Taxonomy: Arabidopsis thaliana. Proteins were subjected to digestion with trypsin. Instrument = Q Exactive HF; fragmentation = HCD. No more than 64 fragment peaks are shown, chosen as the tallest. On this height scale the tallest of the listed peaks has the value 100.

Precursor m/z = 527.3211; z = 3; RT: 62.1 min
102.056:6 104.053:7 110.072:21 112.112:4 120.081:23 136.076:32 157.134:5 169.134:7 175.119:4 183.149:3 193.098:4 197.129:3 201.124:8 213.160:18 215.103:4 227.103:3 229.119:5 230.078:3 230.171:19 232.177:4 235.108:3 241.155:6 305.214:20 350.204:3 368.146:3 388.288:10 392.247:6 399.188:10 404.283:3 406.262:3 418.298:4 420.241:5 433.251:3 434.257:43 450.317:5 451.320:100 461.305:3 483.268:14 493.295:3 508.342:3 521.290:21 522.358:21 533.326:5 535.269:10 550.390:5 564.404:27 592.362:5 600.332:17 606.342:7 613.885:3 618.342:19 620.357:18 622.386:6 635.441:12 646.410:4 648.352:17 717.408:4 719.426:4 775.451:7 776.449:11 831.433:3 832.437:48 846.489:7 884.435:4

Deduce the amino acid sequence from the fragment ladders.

Converting the precursor at m/z 527.3211 (3+) to neutral mass gives 1578.941 Da.

Reading from the C-terminal end, the y series starts at water plus a proton (19.018):
y1 451.320: +432.302 = K(+304.21)
y2 564.404: +113.084 = L/I
y3 635.441: +71.037 = A
Step from the final y ion to the whole peptide (MH+): 944.51 = a stretch of undetermined residues

b ions: N-terminus first, starting mass one proton (1.007):
b1 434.257: +433.250 = E with the terminal +304.21
b3 618.342: +184.085 = a mass that would fit P + S
b4 717.408: +99.066 = V
b5 832.437: +115.029 = D

Joining the ladders at b 832.437 and y 635.441: 113.08 = L/I

That gives [TMTpro]-E<184.085>VDLALK[TMTpro]; these steps do not settle the rest. Leu and Ile weigh the same, so both are written L.

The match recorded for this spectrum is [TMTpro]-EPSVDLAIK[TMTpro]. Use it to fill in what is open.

PS accounts for the 184.085 gap (calc. 184.085).
Whole peptide: calculated 1578.948 Da, measured 1578.941.

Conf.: 99%
Ions assigned: 102.056 [E immonium], 305.214 [intact tag], 399.188 [int. PSVD], 406.262 [a1], 434.257 [b1], 451.320 [y1], 564.404 [y2], 600.332 [b3-H2O], 618.342 [b3], 635.441 [y3], 717.408 [b4], 832.437 [b5]